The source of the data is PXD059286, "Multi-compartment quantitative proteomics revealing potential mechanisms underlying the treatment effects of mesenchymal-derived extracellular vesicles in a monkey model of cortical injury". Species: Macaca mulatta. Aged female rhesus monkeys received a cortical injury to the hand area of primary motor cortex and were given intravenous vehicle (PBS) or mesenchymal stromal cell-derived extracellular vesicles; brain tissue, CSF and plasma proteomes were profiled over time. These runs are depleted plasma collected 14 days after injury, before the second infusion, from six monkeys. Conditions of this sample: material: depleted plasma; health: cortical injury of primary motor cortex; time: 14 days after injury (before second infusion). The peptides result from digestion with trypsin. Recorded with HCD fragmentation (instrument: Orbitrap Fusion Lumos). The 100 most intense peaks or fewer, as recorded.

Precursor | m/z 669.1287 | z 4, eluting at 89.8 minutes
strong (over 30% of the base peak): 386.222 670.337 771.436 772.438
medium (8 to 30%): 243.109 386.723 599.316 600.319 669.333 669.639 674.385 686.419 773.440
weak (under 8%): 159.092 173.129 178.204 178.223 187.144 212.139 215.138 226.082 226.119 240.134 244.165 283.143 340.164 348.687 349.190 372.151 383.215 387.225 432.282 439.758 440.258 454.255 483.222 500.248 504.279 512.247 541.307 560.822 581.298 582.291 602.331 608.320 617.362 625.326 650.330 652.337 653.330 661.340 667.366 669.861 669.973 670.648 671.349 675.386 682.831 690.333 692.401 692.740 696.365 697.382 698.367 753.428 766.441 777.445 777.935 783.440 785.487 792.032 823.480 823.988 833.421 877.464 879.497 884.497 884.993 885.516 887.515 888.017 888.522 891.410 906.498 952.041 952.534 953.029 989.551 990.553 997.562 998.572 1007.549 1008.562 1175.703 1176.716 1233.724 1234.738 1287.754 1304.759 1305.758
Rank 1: not identified
Observed mass: 2672.486 Da